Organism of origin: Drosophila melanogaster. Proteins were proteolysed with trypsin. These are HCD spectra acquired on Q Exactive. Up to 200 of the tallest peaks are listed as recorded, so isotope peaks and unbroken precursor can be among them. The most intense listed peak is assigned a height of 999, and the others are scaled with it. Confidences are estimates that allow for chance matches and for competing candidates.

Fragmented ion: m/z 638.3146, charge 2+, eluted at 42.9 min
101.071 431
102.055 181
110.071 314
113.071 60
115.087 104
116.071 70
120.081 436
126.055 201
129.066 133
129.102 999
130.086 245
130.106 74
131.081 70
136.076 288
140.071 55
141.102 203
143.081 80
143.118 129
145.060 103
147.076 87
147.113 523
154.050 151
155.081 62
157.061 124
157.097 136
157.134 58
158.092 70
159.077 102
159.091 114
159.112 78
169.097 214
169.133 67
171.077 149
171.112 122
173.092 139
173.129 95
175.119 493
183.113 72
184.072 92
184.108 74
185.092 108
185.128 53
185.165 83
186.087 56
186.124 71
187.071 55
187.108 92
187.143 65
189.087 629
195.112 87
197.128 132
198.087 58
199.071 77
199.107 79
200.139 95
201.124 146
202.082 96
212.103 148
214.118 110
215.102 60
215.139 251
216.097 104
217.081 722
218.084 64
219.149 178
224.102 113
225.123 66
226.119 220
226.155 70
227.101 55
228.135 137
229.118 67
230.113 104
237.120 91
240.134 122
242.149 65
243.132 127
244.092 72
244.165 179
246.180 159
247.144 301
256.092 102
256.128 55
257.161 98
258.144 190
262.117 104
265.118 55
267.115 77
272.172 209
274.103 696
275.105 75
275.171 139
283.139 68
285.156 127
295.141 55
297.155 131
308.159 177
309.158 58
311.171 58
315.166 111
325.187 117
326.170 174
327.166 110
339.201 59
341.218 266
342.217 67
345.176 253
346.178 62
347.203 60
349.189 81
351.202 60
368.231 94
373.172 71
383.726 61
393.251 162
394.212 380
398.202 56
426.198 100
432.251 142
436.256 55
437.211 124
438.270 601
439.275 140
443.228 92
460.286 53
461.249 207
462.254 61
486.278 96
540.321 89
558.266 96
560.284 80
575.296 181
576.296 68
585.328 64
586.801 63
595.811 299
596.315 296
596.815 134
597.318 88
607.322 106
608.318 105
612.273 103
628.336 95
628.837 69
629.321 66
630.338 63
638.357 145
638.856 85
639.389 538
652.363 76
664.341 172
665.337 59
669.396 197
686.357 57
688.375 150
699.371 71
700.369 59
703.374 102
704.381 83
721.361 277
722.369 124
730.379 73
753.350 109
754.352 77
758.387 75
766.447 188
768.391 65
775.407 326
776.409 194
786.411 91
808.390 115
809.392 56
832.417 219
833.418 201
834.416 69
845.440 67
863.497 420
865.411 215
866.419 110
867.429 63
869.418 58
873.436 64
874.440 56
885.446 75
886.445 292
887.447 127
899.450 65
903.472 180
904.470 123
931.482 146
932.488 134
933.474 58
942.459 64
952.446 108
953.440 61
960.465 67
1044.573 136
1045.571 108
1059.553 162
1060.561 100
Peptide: SEGVQSLNWQK
ID confidence: highly likely
Not ruled out: n/a
Modifications: none
Formula: C55H86N16O19
Matched intensity: 30%
Backbone bonds with an ion: 9 of 10
Source protein: FACT complex subunit spt16 (dre4, Q8IRG6)
Taxon: Drosophila melanogaster
Specificity: one end was not made by the enzyme
Matched peaks: 147.113 y1, 275.171 y2, 461.249 y3, 575.296 y4, 688.375 y5, 775.407 y6, 903.472 y7, 1059.553 y9, 217.081 b2, 274.103 b3, 373.172 b4, 129.102 y1-H2O, 130.086 y1-NH3, 257.161 y2-H2O, 258.144 y2-NH3, 558.266 y4-NH3, 758.387 y6-NH3, 886.445 y7-NH3, 443.228 y7-H2O++, 199.071 b2-H2O, 256.092 b3-H2O, 189.087 a2, 345.176 a4, 285.156 internal-GVQ, 297.155 internal-VQS-H2O, 315.166 internal-VQS, 101.071 immonium Q, 102.055 immonium E, 159.091 immonium W, 130.106 y1-H2O 13C, 218.084 b2 13C, 275.105 b3 13C, 346.178 a4 13C, 462.254 y3 13C, 576.296 y4 13C, 776.409 y6 13C, 887.447 y7-NH3 13C, 904.470 y7 13C, 1060.561 y9 13C